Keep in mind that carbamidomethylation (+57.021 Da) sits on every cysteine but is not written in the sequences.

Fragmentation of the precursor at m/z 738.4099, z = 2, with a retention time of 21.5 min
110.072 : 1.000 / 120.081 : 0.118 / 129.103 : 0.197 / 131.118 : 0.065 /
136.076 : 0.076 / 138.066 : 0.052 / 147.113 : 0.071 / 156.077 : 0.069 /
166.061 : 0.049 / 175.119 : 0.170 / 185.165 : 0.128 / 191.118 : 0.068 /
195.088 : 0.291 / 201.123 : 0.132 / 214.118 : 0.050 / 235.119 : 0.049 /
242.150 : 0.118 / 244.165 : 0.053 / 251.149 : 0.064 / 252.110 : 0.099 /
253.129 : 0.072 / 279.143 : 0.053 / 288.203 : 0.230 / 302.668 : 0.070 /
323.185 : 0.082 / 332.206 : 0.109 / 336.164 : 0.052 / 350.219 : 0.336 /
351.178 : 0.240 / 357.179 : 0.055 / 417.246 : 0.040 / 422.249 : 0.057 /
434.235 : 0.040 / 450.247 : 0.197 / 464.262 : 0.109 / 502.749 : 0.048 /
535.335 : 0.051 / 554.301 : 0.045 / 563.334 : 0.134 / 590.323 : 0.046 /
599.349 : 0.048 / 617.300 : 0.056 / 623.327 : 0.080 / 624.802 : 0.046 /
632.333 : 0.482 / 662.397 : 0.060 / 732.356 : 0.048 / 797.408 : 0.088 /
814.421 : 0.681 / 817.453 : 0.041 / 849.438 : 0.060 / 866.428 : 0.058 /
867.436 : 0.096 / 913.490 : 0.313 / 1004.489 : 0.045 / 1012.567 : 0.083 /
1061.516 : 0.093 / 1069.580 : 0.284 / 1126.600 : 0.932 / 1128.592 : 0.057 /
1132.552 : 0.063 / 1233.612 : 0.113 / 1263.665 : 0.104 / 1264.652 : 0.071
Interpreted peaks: y1 = 175.119, y2 = 288.203, y3 = 417.246, y4 = 554.301, y6 = 814.421, y7 = 913.490, y8 = 1012.567, y9 = 1069.580, y10 = 1126.600, y11 = 1263.665, y11++ = 632.333, b3 = 350.219, b5 = 464.262, b6 = 563.334, b7 = 662.397, y11-H2O++ = 623.327, b3-H2O = 332.206, a2 = 185.165, a6 = 535.335, internal-HG = 195.088, internal-GGV = 214.118, internal-IH = 251.149, internal-HGG = 252.110, internal-HGGV = 351.178, imm. H = 110.072, imm. Y = 136.076
Top hit: VIHGGVVPYHEIR
Estimated confidence: 99%
Mods: none; Elemental formula: C68H106N20O17; Calculated monoisotopic mass: 1474.8045 Da; Error: +0.5 ppm; Backbone bonds with an ion: 10 of 12; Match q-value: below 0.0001; From protein: GMP synthase (glutamine-hydrolyzing) (EmuJ_001198000, A0A068XUU5); Protein positions: 337-349; Order not fixed by the main ion series: V1-I2, P8-Y9

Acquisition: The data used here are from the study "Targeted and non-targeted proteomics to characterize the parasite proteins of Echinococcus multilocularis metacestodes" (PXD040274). The sample was taken from Echinococcus multilocularis. The sample: material: metacestode vesicle tissue; method: nanoLC C18, Q Exactive, data-dependent label-free. Digest: trypsin. Note that fragmentation was by HCD.